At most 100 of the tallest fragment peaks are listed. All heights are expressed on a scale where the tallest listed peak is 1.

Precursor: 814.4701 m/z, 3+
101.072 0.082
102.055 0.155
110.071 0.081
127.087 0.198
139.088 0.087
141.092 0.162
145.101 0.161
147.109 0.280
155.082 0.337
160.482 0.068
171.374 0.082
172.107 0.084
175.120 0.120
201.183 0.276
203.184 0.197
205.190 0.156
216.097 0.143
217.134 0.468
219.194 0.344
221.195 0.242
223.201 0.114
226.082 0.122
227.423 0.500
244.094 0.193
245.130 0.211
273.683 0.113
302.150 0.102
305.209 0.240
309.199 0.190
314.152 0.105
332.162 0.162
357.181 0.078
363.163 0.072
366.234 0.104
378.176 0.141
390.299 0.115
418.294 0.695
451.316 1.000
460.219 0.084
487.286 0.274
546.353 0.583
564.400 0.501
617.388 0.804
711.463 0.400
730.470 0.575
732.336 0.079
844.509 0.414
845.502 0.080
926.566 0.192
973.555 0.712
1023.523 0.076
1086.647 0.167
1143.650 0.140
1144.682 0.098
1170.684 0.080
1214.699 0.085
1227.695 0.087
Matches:
#1 (+304.21)-IQAINEIGAGPFSQFIK(+304.21) (almost certain)
PTMs: an iTRAQ 8-plex tag on the N-terminus and an iTRAQ 8-plex tag on K17; Chemical formula: C99[13C]14H181N27[15N]2O30; Calculated monoisotopic mass: 2440.3940 Da; Error: -2.2 ppm; Intensity explained: 62%; Residues the ladder does not order: P11-F12, S13-Q14
Peak labels:
451.316,y1+
617.388,b3+
973.555,b6+
418.294,b1+
546.353,b2+
730.470,b4+
564.400,y2+
844.509,b5+
711.463,y3+
155.082,GP internal
305.209,tag ion
127.087,GP-CO internal
244.094,NE internal
926.566,y5+
1086.647,b7+
102.055,imm E
216.097,SQ internal
1143.650,b8+
226.082,NE-H2O internal
390.299,a1+
302.150,GPF internal
1227.695,y8+
1214.699,b9+
460.219,PFSQ internal
101.072,imm Q
1170.684,y7+
363.163,FSQ internal

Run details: The material is from Capra hircus. Recorded for this sample: strain: Anhui white goat; material: ovary; itraq mix: prepubertal and pubertal ovaries. Digestion protease: trypsin. The instrument was Q Exactive HF.